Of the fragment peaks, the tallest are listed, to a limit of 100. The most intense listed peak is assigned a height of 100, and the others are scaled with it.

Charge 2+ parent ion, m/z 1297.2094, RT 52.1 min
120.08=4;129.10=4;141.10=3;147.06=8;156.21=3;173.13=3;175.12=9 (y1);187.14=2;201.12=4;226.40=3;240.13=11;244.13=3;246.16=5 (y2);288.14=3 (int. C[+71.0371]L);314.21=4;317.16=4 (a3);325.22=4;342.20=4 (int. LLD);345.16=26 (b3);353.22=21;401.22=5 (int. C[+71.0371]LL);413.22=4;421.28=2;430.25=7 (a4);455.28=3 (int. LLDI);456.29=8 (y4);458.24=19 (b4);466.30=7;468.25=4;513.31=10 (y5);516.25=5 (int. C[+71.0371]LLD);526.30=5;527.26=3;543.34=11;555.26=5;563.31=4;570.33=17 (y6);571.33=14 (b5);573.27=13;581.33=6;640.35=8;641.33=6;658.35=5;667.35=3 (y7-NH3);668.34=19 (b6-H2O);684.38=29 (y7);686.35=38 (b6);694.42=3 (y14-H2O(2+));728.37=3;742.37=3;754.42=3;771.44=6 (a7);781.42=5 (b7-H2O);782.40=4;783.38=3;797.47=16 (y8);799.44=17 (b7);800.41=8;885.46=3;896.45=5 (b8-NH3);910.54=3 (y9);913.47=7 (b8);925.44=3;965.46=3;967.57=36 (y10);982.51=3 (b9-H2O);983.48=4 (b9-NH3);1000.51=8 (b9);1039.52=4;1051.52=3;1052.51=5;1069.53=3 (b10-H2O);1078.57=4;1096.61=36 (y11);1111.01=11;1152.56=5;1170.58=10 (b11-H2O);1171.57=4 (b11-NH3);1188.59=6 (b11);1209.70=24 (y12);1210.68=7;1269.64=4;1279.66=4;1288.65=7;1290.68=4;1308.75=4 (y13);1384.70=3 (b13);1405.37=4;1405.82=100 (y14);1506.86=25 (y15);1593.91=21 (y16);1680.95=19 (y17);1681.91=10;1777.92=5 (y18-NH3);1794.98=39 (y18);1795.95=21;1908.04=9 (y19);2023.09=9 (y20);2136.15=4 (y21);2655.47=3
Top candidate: LGC[+71.0371]LLDINSSTPVIEGLINGGPLAR, probability 70%
Precursor neutral mass: 2592.404 Da

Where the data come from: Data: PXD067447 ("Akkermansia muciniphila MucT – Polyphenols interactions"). Species of origin: Akkermansia muciniphila ATCC BAA-835. Experimental condition: strain: MucT (ATCC BAA-835); material: cells; medium: basal medium; treatment: vehicle control; time: 12 h. The digesting enzyme was trypsin. The instrument in this experiment was Orbitrap Exploris 480; ions were fragmented by HCD.